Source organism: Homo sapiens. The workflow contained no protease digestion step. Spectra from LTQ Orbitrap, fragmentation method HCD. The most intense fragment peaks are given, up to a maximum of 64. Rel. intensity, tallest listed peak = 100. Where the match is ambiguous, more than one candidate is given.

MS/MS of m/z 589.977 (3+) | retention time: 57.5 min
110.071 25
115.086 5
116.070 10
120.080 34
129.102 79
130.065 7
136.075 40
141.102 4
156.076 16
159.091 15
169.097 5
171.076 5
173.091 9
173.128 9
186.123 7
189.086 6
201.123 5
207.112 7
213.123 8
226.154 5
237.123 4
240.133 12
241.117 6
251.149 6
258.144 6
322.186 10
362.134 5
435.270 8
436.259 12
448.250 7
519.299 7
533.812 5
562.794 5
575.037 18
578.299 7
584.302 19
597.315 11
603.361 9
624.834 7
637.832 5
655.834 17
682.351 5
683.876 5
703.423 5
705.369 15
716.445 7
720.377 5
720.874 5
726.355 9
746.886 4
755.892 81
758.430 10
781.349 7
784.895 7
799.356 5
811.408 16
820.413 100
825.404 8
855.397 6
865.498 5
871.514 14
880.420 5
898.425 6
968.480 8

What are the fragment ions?
237.12 y2 +FA; 597.32 y5 +FGR; 726.36 y6 +E; 855.40 y7 +E; 968.48 y8 +L; 562.79 y9++ +R; 655.83 y10++ +W; 705.37 y11++ +V; 755.89 y12++ +T; 820.41 y13++ +E; 258.14 b2 +KE; 746.89 y12-H2O++; 811.41 y13-H2O++; 240.13 b2-H2O; 241.12 b2-NH3; 584.30 parent-NH3+++; 173.13 internal TV-CO; 201.12 internal TV; 120.08 imm F; 159.09 imm W

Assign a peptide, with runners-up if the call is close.
KETVWRLEEFGRFA
Confidence in the match: high
Apparently also in the isolation window: ESYAGKYVPAIAHLIH [z=3] - 156.08 y1; 519.30 y4; 703.42 y6; 799.36 b7; 871.51 y8; 898.43 b8